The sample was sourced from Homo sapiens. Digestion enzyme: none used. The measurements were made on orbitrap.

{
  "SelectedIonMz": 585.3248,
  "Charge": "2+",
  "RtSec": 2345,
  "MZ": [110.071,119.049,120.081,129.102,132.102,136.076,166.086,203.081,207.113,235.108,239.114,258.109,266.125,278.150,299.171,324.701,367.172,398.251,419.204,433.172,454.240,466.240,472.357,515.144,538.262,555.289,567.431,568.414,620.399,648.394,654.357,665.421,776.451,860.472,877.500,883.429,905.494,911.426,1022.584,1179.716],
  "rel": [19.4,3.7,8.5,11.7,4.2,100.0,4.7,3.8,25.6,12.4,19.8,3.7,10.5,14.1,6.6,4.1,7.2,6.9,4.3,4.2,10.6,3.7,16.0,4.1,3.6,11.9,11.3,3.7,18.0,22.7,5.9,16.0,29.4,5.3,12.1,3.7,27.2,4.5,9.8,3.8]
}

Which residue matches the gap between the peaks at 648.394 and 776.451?
A gap of 128.057 fits glutamine (Q), residue mass 128.059.

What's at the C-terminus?
Phenylalanine (F).

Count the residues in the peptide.
Length: 9 residues.

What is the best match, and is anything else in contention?
* LQRIHQEVF (confidence 99%)

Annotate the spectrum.
110.071 is H immonium, 120.081 is F immonium, 166.086 is y1, 324.701 is b5^2+, 398.251 is b3, 620.399 is a5, 648.394 is b5, 776.451 is b6, 877.500 is a7, 905.494 is b7

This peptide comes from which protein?
Kinetochore-associated protein NSL1 homolog (NSL1, Q96IY1), residues 213 to 221.